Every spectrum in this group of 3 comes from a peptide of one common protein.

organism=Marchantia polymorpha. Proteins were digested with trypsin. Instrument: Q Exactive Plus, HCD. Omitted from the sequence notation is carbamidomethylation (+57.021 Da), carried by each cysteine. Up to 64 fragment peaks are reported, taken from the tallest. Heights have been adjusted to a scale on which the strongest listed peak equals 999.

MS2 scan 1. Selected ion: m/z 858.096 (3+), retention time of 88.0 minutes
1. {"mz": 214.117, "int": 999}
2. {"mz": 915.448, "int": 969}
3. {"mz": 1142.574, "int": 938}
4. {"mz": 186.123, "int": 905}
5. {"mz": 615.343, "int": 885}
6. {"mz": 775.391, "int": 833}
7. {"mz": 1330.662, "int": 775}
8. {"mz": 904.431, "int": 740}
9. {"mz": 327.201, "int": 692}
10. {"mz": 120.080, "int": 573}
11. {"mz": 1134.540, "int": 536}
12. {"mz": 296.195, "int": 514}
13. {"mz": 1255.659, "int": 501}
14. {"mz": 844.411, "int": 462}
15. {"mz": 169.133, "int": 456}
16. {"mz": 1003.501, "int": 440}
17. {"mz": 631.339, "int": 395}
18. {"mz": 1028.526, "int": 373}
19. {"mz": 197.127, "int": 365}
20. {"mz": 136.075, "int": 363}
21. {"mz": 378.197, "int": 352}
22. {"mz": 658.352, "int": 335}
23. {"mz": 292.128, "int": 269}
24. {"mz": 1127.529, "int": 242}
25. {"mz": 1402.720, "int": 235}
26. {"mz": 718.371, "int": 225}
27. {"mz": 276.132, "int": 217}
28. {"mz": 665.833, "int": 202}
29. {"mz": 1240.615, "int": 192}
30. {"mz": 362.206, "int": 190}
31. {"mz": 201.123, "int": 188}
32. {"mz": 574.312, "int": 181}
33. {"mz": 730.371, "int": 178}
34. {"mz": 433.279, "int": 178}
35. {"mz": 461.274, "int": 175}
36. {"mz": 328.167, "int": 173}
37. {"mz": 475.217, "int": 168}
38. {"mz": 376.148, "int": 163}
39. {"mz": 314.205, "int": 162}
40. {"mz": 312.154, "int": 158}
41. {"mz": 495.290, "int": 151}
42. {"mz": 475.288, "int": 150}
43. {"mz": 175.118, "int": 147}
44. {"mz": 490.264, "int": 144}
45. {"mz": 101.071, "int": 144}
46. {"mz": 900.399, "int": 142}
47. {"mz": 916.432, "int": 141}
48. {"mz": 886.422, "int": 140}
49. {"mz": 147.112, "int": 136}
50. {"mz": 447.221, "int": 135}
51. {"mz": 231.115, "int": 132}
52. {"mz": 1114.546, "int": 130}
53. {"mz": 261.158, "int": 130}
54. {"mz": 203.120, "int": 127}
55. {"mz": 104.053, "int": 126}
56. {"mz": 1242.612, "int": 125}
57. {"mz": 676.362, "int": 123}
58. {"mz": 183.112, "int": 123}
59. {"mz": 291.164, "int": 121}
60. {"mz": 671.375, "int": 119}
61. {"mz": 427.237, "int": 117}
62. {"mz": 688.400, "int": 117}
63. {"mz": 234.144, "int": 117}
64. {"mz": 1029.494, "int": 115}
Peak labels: 147.112 [y1 +K], 234.144 [y2 +S], 291.164 [y3 +G], 378.197 [y4 +S], 574.312 [y6 +PV], 631.339 [y7 +G], 718.371 [y8 +S], 775.391 [y9 +G], 904.431 [y10 +E], 1003.501 [y11 +V], 1134.540 [y12 +M], 1330.662 [y14 +PV], 665.833 [y14^2+], 214.117 [b2 +NV], 327.201 [b3 +I], 490.264 [b4 +Y], 676.362 [b6 +SV], 1114.546 [b9 +YQF], 1242.612 [b10 +Q], 886.422 [y10-H2O], 658.352 [b6-H2O], 186.123 [a2], 169.133 [int(PV-CO)], 197.127 [int(PV)], 203.120 [int(VM-CO)], 231.115 [int(VM)], 276.132 [int(QF)], 292.128 [int(YQ)], 328.167 [int(PVM)], 427.237 [int(PVMV)], 101.071 [imm. Q], 104.053 [imm. M], 120.080 [imm. F], 136.075 [imm. Y]
Call: NVIYSVYQFQPVMVEGSGPVSGSK (0.99)
Another precursor seems to contribute: VTLFLNLANDPTIER (2+, m/z 858.47): 175.118 [y1], 201.123 [b2], 314.205 [b3], 461.274 [b4], 615.343 [y5], 688.400 [b6], 730.371 [y6], 844.411 [y7], 915.448 [y8], 1028.526 [y9], 1142.574 [y10], 1255.659 [y11], 1402.720 [y12]

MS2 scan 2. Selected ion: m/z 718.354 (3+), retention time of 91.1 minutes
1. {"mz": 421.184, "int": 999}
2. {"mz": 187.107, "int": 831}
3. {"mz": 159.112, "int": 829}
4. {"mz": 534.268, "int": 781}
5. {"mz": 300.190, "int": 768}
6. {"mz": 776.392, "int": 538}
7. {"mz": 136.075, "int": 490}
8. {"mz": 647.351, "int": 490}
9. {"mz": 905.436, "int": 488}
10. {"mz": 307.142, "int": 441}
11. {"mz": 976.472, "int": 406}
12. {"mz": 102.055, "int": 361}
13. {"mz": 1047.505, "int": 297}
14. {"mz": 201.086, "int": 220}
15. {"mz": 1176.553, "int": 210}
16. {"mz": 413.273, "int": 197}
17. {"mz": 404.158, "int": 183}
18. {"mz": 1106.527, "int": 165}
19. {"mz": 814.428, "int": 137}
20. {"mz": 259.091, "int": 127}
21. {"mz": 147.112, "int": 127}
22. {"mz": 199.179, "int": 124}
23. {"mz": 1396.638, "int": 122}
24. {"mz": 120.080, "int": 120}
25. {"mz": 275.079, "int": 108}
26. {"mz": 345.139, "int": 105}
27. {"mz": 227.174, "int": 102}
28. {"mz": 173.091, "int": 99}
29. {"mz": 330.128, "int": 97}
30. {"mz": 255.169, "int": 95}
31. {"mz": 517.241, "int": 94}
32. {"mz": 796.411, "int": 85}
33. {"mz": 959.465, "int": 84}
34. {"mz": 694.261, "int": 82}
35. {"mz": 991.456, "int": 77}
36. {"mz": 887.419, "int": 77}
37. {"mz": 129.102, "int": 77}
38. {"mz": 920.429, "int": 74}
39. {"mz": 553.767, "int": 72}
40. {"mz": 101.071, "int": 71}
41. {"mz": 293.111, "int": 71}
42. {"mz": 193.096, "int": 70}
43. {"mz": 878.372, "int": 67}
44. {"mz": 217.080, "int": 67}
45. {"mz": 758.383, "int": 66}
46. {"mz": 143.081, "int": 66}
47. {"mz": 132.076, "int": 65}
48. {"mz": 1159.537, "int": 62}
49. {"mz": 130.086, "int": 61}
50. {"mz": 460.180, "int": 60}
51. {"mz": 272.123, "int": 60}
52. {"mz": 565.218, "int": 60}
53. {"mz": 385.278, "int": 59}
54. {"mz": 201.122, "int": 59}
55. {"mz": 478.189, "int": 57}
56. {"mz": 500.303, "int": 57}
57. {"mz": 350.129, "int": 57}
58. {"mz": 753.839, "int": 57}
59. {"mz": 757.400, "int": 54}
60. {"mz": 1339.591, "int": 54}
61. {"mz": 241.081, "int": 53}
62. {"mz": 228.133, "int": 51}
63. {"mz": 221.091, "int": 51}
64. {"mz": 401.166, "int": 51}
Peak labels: 147.112 [y1 +K], 307.142 [y2 +C], 421.184 [y3 +N], 534.268 [y4 +L], 647.351 [y5 +I], 776.392 [y6 +E], 905.436 [y7 +E], 976.472 [y8 +A], 1047.505 [y9 +A], 1176.553 [y10 +E], 1396.638 [y12 +GY], 187.107 [b2 +SV], 300.190 [b3 +L], 413.273 [b4 +L], 500.303 [b5 +S], 757.400 [b7 +EQ], 814.428 [b8 +G], 1106.527 [b10 +YE], 129.102 [y1-H2O], 130.086 [y1-NH3], 404.158 [y3-NH3], 517.241 [y4-NH3], 758.383 [y6-H2O], 887.419 [y7-H2O], 753.839 [y13-H2O^2+], 796.411 [b8-H2O], 159.112 [a2], 385.278 [a4], 143.081 [int(AA)], 173.091 [int(EA-CO)], 193.096 [int(GY-CO)], 199.179 [int(LL-CO)], 201.086 [int(EA)], 201.122 [int(LS)], 217.080 [int(SE)], 221.091 [int(GY)], 227.174 [int(LL)], 228.133 [int(LN)], 241.081 [int(EE-H2O)], 259.091 [int(EE)], 272.123 [int(EAA)], 275.079 [int(NC)], 293.111 [int(YE)], 330.128 [int(AEE)], 345.139 [int(SEQ)], 401.166 [int(EAAE)], 478.189 [int(EQGY)], 101.071 [imm. Q], 102.055 [imm. E], 136.075 [imm. Y]
Call: SVLLSEQGYEAAEEILNCK (0.99)

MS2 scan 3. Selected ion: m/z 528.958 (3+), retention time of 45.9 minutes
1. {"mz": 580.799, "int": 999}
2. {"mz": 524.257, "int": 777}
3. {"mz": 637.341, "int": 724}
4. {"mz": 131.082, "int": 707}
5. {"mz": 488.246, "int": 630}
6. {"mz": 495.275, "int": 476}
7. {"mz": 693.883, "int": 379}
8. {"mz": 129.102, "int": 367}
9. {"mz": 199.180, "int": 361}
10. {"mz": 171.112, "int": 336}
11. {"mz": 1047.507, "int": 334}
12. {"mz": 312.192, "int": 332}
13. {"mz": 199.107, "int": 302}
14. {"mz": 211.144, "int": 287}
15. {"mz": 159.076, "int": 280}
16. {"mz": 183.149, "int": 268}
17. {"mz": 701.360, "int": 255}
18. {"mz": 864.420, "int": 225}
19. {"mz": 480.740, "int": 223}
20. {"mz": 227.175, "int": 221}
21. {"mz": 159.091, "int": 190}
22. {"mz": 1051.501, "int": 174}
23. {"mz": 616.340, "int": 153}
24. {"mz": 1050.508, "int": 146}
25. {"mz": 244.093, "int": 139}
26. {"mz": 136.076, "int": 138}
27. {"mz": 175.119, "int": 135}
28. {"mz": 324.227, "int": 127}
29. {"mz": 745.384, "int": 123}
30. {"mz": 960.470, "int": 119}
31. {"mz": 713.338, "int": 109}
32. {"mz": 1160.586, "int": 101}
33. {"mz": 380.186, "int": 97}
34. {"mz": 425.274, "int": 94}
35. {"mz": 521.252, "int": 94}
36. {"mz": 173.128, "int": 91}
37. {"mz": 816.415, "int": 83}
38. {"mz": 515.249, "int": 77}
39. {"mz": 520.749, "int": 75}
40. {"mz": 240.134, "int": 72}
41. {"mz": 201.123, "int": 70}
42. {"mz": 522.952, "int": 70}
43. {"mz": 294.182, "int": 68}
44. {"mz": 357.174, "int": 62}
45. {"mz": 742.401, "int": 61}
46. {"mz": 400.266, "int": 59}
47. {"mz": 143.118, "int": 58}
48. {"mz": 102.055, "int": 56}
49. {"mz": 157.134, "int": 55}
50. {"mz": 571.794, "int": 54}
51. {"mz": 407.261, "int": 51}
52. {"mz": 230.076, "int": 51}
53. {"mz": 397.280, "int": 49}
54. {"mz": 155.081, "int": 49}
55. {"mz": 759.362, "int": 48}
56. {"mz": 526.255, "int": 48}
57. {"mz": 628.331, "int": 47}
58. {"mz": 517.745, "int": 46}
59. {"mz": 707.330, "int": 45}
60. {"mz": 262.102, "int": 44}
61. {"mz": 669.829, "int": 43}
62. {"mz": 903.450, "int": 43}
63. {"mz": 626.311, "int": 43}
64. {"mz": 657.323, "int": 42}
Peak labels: 175.119 [y1 +R], 488.246 [y4 +PSE], 616.340 [y5 +K], 745.384 [y6 +E], 816.415 [y7 +A], 903.450 [y8 +S], 960.470 [y9 +G], 480.740 [y9^2+], 1047.507 [y10 +S], 524.257 [y10^2+], 1160.586 [y11 +I], 580.799 [y11^2+], 637.341 [y12^2+ +I], 693.883 [y13^2+ +L], 742.401 [y14^2+ +P], 495.275 [y14^3+], 199.107 [b2 +TP], 312.192 [b3 +L], 425.274 [b4 +I], 515.249 [y10-H2O^2+], 571.794 [y11-H2O^2+], 628.331 [y12-H2O^2+], 294.182 [b3-H2O], 407.261 [b4-H2O], 171.112 [a2], 397.280 [a4], 522.952 [precursor-H2O^3+], 131.082 [int(SA-CO)], 159.076 [int(SA)], 173.128 [int(IS-CO)], 183.149 [int(PL-CO)], 199.180 [int(LI-CO)], 201.123 [int(IS)], 211.144 [int(PL)], 227.175 [int(LI)], 324.227 [int(PLI)], 102.055 [imm. E]
Call: TPLIISGSAEKPSER (0.99)

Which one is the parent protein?
Protein translocase subunit SecA (Mp_5g09750, A0AAF6BGP6).

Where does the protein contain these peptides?
TPLIISGSAEKPSER (324-338), SVLLSEQGYEAAEEILNCK (363-381), NVIYSVYQFQPVMVEGSGPVSGSK (1001-1024).

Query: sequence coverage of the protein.
58 out of 1058 residues (5%).